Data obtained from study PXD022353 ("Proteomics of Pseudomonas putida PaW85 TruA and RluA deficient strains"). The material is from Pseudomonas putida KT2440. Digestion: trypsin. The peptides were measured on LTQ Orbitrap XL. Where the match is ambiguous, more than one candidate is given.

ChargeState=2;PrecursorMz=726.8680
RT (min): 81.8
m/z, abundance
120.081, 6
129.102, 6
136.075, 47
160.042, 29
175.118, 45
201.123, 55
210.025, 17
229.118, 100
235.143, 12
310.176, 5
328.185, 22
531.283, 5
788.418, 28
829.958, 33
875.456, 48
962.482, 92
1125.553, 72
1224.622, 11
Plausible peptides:
* EVVYSSGTVVQER | 0.99
Modifications: none
Chemical formula: C62H101N17O23
Calculated mass: 1451.7256 Da
Error: -2.9 ppm
Matched intensity: 84%
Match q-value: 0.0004
Protein match: ATP-binding protein (PP_3988, Q88FU4)
Protein positions: 590-602
Organism: Pseudomonas putida
Neutral mass: 1451.721 Da
Residues the ladder does not order: E1-V2, G7-V9, V10-E12
Fragment ions:
ion	m/z
Y immonium	136.075
y(1)	175.118
a(2)	201.123
b(2)	229.118
b(3)-H2O	310.176
b(3)	328.185
y(4)	531.283
y(7)	788.418
y(8)	875.456
y(9)	962.482
y(10)	1125.553
y(11)	1224.622